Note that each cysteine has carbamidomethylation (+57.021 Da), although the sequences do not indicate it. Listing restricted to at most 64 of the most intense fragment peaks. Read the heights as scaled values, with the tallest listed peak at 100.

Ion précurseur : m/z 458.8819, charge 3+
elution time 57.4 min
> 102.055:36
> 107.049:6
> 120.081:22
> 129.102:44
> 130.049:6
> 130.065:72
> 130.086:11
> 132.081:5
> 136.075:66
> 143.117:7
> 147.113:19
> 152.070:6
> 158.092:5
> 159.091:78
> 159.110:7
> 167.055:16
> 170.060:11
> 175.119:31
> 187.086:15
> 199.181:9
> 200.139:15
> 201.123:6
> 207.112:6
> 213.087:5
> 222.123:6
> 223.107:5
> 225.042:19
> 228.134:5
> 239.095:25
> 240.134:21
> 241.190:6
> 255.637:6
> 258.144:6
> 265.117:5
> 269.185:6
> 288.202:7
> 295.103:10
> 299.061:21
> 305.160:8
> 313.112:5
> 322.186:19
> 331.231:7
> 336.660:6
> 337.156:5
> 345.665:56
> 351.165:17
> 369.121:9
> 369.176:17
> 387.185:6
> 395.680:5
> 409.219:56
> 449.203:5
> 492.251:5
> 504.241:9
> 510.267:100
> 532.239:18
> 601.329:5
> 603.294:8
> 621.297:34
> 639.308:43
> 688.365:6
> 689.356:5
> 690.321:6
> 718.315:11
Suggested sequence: EKEYWETSFR, almost certain, 99%
PTMs: none
Chemical formula: C63H87N15O20
Calculated monoisotopic mass: 1373.6252 Da
Precursor mass error: -1.0 ppm
Cleavages seen: 7 of 9
Residues the ladder does not order: E1-K2, Y4-W5
Peak annotations:
- 510.27: y(4)
- 159.09: imm. W
- 136.08: imm. Y
- 409.22: y(3)
- 639.31: y(5)
- 102.06: a(1)
- 621.30: y(5)-H2O
- 175.12: y(1)
- 120.08: imm. F
- 240.13: b(2)-H2O
- 322.19: y(2)
- 532.24: b(4)-H2O
- 369.18: b(3)-H2O
- 718.32: b(5)-H2O
- 305.16: y(2)-NH3
- 258.14: b(2)
- 255.64: y(4)++
- 387.19: b(3)
- 492.25: y(4)-H2O
- 158.09: y(1)-NH3

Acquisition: The material is from Marchantia polymorpha. Conditions of this sample: run type: fraction series; material: thallus with rhizoids; pooled conditions: Tak-1, Tak-2, Mpfer-1, Mpmri-1; extract: strong cation exchange fractionation; fraction: SCX fraction 8. enzyme=trypsin. Precursors were fragmented using HCD; instrument: Q Exactive Plus.